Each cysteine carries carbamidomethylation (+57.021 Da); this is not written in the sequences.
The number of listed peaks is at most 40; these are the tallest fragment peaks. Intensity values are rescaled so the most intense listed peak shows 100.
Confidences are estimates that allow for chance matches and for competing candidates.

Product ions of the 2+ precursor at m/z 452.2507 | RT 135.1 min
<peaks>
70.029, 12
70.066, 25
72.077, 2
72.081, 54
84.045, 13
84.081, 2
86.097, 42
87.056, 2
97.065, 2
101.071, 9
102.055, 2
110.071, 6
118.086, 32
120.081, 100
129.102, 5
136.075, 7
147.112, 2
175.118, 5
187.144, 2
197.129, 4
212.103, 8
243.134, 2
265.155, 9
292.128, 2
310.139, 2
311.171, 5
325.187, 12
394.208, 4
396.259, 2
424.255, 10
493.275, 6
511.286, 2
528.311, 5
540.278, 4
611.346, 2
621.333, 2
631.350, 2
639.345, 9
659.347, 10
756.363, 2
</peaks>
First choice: VPNLSQFV, 99%
Modified residues: none
Molecular formula: C42H66N10O12
Theoretical neutral mass: 902.4862 Da
Backbone bonds with an ion: 6 of 7
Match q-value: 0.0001
Protein's organism: Mus musculus
Neutral mass: 902.487 Da
Residues the ladder does not order: V1-P2
Interpreted peaks: 120.081 is F immonium, 72.081 is V immonium, 86.097 is L/I immonium, 118.086 is y1, 70.066 is P immonium, 84.045 is Q-NH3 immonium, 325.187 is internal-PNL, 424.255 is b4, 265.155 is y2, 101.071 is Q immonium, 639.345 is b6, 212.103 is internal-PN, 493.275 is b5-H2O, 311.171 is b3, 540.278 is internal-PNLSQ, 197.129 is b2, 396.259 is a4, 87.056 is N immonium, 511.286 is b5, 621.333 is b6-H2O

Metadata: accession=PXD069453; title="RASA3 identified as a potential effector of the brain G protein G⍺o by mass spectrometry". The origin of the sample is Mus musculus. Recorded for this sample: material: whole brain lysate immunoprecipitate; treatment: anti-Gαo IP, GDP; dose: 100 µM nucleotide; extract: gel plug in-gel tryptic digest. The digest was prepared with trypsin. These spectra were measured on Q Exactive Plus.